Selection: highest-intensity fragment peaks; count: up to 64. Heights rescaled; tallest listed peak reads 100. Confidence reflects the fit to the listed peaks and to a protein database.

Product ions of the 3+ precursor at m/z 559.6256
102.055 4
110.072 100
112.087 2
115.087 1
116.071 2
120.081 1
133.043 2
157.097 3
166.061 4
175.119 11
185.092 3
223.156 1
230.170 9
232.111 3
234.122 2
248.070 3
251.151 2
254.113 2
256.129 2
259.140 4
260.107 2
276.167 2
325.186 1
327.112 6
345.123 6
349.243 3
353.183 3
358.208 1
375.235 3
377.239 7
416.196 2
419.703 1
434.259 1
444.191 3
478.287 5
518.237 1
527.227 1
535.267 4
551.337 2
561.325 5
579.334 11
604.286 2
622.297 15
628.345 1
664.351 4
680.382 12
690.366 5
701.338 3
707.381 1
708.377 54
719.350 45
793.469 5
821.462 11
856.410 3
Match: [TMT6plex]-FTTEIHPSC[Carbamidomethyl]VTR
Estimated probability: 0.99
Other possibilities: none in contention
Chemical formula: C70[13C]4H118N19[15N]O22S
Monoisotopic mass: 1675.8555 Da
Precursor mass error: -0.3 ppm
Intensity explained: 93%
Protein: Ephrin type-A receptor 2 (EPHA2, P29317)
Location: 604-615
Residues whose order the peaks leave open: none
Labelled peaks: 110.072 [imm. H]; 708.377 [b4]; 719.350 [y6]; 622.297 [y5]; 680.382 [a4]; 821.462 [b5]; 175.119 [y1]; 579.334 [b3]; 230.170 [whole tag]; 377.239 [b1]; 345.123 [int(PSC[Carbamidomethyl])]; 327.112 [int(PSC[Carbamidomethyl]-H2O)]; 561.325 [b3-H2O]; 690.366 [b4-H2O]; 478.287 [b2]; 793.469 [a5]; 535.267 [y4]; 102.055 [imm. E]; 259.140 [y2-NH3]; 856.410 [y7]; 185.092 [int(PS)]; 701.338 [y6-H2O]; 444.191 [int(PSC[Carbamidomethyl]V)]; 157.097 [int(PS-CO)]; 248.070 [int(SC[Carbamidomethyl])]; 232.111 [int(C[Carbamidomethyl]V-CO)]; 375.235 [y3]; 349.243 [a1]; 276.167 [y2]; 133.043 [imm. C(cam)]; 251.151 [int(IH)]; 551.337 [a3]; 112.087 [imm. R-NH3]; 260.107 [int(C[Carbamidomethyl]V)]; 604.286 [y5-H2O]; 223.156 [int(IH-CO)]; 120.081 [imm. F]; 518.237 [y4-NH3]; 419.703 [y7-H2O^2]; 358.208 [y3-NH3]

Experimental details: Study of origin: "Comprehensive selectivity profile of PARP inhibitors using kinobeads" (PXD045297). Species sampled: Homo sapiens. Conditions of this sample: material: lysate mix of HEK293, K-562, HepG2 cells and placenta; method: kinobeads pull-down, TMT labelled. Protease used: trypsin.